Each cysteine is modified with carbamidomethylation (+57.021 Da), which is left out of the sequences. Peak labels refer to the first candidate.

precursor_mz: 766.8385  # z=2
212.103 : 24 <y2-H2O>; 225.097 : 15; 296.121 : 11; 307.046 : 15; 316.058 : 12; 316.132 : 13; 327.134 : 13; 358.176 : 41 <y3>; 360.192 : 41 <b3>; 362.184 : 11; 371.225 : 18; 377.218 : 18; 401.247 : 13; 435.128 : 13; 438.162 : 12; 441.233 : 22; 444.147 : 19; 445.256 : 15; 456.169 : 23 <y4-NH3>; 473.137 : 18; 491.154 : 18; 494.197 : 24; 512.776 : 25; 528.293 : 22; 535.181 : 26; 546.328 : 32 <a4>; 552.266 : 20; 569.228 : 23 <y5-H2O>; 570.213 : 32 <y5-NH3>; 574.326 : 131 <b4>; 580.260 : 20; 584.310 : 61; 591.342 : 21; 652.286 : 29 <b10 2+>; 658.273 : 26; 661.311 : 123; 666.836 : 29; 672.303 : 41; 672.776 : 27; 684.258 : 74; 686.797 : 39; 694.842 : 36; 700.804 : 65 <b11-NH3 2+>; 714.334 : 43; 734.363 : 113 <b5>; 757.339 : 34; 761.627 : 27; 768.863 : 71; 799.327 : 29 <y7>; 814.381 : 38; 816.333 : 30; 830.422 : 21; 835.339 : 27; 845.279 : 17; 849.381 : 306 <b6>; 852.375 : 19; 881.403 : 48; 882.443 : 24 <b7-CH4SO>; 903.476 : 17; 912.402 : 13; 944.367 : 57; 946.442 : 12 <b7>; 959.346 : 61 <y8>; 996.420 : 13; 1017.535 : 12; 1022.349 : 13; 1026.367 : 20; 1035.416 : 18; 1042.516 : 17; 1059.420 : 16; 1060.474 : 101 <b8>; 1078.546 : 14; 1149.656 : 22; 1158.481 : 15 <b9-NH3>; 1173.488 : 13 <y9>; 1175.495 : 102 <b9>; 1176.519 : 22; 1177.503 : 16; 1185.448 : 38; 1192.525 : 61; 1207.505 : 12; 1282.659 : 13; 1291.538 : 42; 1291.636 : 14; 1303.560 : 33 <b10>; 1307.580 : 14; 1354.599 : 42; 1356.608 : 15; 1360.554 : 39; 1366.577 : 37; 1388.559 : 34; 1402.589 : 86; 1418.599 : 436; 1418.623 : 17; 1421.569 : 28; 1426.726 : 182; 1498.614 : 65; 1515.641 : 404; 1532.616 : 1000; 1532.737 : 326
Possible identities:
1. VM(+15.99)IK(+86.04)CDPNDQNP (probable, 90%)
Mods: oxidation on M2 and hydroxyisobutyrylation on K4 | Elemental formula: C62H101N17O24S2 | Calculated mass: 1531.6647 Da | Precursor mass error: -1.5 ppm | Intensity explained: 22% | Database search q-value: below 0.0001 | Neutral mass: 1531.662 Da | Order taken from the database: V1-I3, N11-P12

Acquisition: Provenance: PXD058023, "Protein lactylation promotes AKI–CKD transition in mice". The origin of the sample is Mus musculus. Conditions of this sample: material: kidney. Enzyme used for proteolysis: trypsin. Recorded on timsTOF Pro. Fragments with a clear isotope pattern were recalculated as singly charged ions.